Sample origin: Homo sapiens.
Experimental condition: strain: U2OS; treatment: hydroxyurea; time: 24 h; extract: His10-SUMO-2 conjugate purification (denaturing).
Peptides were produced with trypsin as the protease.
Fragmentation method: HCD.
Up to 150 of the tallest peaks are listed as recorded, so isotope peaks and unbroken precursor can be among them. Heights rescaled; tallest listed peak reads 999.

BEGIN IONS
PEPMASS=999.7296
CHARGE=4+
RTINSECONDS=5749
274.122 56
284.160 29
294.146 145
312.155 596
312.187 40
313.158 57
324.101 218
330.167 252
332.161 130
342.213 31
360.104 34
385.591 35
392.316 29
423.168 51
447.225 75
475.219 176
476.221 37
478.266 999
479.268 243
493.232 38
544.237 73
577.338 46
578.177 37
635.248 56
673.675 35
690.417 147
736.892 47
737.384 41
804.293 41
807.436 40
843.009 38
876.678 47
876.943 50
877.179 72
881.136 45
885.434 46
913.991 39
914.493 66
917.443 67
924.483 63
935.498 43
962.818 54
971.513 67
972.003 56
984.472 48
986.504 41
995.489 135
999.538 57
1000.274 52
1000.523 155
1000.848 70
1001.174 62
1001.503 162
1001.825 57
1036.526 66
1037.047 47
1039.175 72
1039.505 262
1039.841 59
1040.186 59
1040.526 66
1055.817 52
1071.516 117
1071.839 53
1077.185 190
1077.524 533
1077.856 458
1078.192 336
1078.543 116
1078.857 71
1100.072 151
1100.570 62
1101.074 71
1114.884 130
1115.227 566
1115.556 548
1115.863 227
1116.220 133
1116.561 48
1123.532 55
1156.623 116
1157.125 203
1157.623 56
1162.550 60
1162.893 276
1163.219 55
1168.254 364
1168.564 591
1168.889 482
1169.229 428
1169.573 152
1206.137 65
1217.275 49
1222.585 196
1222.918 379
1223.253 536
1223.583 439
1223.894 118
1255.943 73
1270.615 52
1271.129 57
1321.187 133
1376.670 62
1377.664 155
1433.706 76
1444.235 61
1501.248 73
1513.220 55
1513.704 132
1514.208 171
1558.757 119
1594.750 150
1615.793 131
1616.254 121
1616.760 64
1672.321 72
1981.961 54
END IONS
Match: ETVYC[Carbamidomethyl]LNDDDETEVLKEDIIQGFRYGSDIVPFSK at M+1
Match confidence: tentative, 60%
Other contenders: ETVYC[Carbamidomethyl]LNDDDETEVLKEDIIQ[Deamidated]GFRYGSDIVPFSK [speculative, 20%]; ETVYC[Carbamidomethyl]LN[Deamidated]DDDETEVLKEDIIQGFRYGSDIVPFSK [speculative, 10%]
Protein: X-ray repair cross-complementing protein 5 (XRCC5, P13010)
Location: 292-325
Assignments (top candidate): {"478.266": "y4", "312.155": "b3-H2O", "1115.227": "y29+++ iso1", "1115.556": "y29+++ iso2", "1223.253": "y31+++ iso2", "1077.524": "y28+++ iso1", "1077.856": "y28+++ iso2", "1223.583": "y31+++ iso3", "1222.918": "y31+++ iso1", "1078.192": "y28+++ iso3", "1039.505": "y27+++ iso1", "330.167": "b3", "479.268": "y4 iso1", "1157.125": "y20++ iso1", "1222.585": "y31+++", "1077.185": "y28+++", "475.219": "b4-H2O", "1100.072": "y19++", "690.417": "y6", "1321.187": "y23++", "1114.884": "y29+++", "332.161": "internal-PFS", "1156.623": "y20++", "1039.175": "y27+++", "1101.074": "y19++ iso2", "971.513": "y17++", "914.493": "y16++ iso1", "1206.137": "y21++", "1100.570": "y19++ iso1", "1039.841": "y27+++ iso2", "313.158": "b3-H2O iso1", "635.248": "b5-H2O", "1157.623": "y20++ iso2", "423.168": "internal-VYC[Carbamidomethyl]", "736.892": "y13++", "577.338": "y5", "881.136": "y23+++", "913.991": "y16++", "493.232": "b4", "476.221": "b4-H2O iso1", "360.104": "internal-DDE"}